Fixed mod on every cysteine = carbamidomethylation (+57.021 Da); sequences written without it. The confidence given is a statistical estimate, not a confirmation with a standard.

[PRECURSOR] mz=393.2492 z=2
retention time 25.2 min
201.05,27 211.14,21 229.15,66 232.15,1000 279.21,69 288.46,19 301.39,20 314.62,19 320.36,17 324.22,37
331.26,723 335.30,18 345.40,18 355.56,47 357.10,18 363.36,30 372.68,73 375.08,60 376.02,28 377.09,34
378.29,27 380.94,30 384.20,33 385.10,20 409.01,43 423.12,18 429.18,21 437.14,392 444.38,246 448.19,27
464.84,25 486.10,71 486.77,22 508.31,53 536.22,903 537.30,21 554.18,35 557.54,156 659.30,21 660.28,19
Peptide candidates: {"EVLLVGR": "very likely, 95%"}
Molecular formula: C35H64N10O10 | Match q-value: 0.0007 | Protein match: Elongation initiation factor 2 alpha subunit, putative (Tb03.27C5.290, Q57ZM2) | Residues whose order the peaks leave open: E1-V2, G6-R7
Interpreted peaks:
211.14  b2-H2O+
229.15  b2+
232.15  y2+
279.21  y5++
324.22  b3-H2O+
331.26  y3+
444.38  y4+
557.54  y5+

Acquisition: The sample comes from Trypanosoma brucei. The sample: material: cell lysate; treatment: affinity pull-down with TbUMSBP2 bait; extract: high-salt eluate, SDS-PAGE gel band, tryptic digest. Digestion protease: trypsin. Precursors were fragmented using CID; instrument: LTQ Orbitrap. Fragment m/z values are accurate only to about 0.5.